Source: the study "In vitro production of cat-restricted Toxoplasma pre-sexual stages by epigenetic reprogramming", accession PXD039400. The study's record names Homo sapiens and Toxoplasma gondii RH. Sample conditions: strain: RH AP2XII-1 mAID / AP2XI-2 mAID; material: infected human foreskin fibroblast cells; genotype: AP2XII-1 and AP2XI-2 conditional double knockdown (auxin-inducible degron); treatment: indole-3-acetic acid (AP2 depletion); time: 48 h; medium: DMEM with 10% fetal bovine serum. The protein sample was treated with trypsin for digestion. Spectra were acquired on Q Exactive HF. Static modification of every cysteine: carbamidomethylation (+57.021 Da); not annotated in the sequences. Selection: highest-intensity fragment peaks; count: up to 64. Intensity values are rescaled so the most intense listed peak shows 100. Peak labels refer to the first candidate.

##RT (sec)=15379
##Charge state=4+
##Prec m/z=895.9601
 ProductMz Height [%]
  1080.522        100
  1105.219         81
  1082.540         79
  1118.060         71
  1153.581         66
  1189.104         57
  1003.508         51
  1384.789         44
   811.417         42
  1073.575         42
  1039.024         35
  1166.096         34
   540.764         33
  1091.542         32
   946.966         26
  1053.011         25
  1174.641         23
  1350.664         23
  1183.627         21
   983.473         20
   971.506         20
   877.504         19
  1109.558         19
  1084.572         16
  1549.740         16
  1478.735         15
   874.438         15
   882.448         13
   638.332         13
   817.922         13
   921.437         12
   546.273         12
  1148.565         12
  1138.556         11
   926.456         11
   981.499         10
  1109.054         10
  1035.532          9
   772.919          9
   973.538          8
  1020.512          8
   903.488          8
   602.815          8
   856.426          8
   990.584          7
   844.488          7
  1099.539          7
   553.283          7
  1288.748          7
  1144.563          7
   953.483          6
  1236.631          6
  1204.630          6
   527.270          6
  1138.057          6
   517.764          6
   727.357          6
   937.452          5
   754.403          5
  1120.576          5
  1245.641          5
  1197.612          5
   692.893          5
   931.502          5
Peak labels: {"527.270": "y5", "754.403": "y8", "811.417": "y9", "926.456": "y10", "983.473": "y11", "1080.522": "y12", "540.764": "y12 2+", "817.922": "y17 2+", "882.448": "y18 2+", "946.966": "y19 2+", "1003.508": "y20 2+", "1039.024": "y21 2+", "1082.540": "y22 2+", "1118.060": "y23 2+", "1153.581": "y24 2+", "1189.104": "y25 2+", "1245.641": "y26 2+", "953.483": "y30 3+", "1105.219": "y35 3+", "1020.512": "b11", "1091.542": "b12", "1204.630": "b13", "1138.057": "b24 2+", "1109.054": "y23-H2O 2+", "1109.558": "y23-NH3 2+", "1144.563": "y24-H2O 2+", "1236.631": "y26-H2O 2+", "1138.556": "b24 2+ isotope"}
Ranked matches: {"LGPPPSSSPEAALAAASALEEGRDLLPGDGGGLSAHGR": "high"}
Mods: none
Chemical formula: C152H246N46O54
Theoretical neutral mass: 3579.7918 Da
Precursor mass error: +5.5 ppm
Bonds covered: 20 of 37
From protein: Transporter, major facilitator family protein (TGRH88_004650, A0A7J6KFS2)
Residues: 729-766
Species: Toxoplasma gondii
Order not shown by the fragments: L1-P3, P4-S8, P9-A11, G22-D24, G31-L33, S34-R38